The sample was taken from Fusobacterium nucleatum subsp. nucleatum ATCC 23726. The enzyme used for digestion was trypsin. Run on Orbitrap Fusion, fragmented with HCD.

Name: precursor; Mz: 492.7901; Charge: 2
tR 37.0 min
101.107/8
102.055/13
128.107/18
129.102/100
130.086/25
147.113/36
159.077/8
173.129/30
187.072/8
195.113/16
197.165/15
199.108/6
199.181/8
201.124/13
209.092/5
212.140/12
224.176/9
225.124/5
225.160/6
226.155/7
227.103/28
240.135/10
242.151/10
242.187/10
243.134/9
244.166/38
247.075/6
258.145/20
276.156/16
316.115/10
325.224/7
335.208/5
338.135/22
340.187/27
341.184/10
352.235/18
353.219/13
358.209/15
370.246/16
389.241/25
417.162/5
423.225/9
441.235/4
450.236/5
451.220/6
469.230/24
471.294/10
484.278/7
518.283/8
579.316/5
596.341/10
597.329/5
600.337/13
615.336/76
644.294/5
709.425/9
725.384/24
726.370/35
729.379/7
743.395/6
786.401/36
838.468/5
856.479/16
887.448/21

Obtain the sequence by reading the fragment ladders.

Charge 2+ and m/z 492.7901 put the neutral mass of the precursor at 983.566 Da.

The y ladder begins at 19.018 (water plus a proton) and is read from the C-terminus:
y1 147.113: +128.095 = K
y2 276.156: +129.043 = E
y3 389.241: +113.085 = L/I
y4 518.283: +129.042 = E
y5 615.336: +97.053 = P
y6 743.395: +128.059 = Q
y7 856.479: +113.084 = L/I
Delta (MH+ - last y): 128.09 = K

With a proton (1.007) as the starting point, the b ladder from the N-terminus reads:
b2 242.187: +241.180 = tentatively K + L/I, order unknown
b3 370.246: +128.059 = Q
b5 596.341: +226.095 = tentatively E + P, order unknown
b6 709.425: +113.084 = L/I
b7 838.468: +129.043 = E
How far from the last b ion to MH+ minus water? 128.09 = K

The peptide assignment is KLQPELEK, for which the calculated mass is 983.565 Da. Telling L from I takes more than these masses.

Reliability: 99%
Peak annotations: y1 (147.113), y2 (276.156), y3 (389.241), y4 (518.283), y5 (615.336), y6 (743.395), y7 (856.479), b2 (242.187), b3 (370.246), b5 (596.341), b6 (709.425), b7 (838.468), y1-H2O (129.102), y1-NH3 (130.086), y2-H2O (258.145), y5-H2O (597.329), y6-H2O (725.384), y6-NH3 (726.370), b2-H2O (224.176), b2-NH3 (225.160), b3-H2O (352.235), b3-NH3 (353.219), b5-NH3 (579.316), a1 (101.107), p-NH3 2+ (484.278), internal PE-CO (199.108), internal PE-H2O (209.092), internal EL-H2O (225.124), internal PE (227.103), internal LQ (242.151), internal EL (243.134), internal PEL (340.187), internal PELE (469.230), immonium E (102.055)
Probably co-isolated: VTGEELNPK/2 at m/z 493.76, with b2 (201.124), y2 (244.166), y3 (358.209), y4 (471.294), y5 (600.337), y6 (729.379), y7 (786.401), y8 (887.448)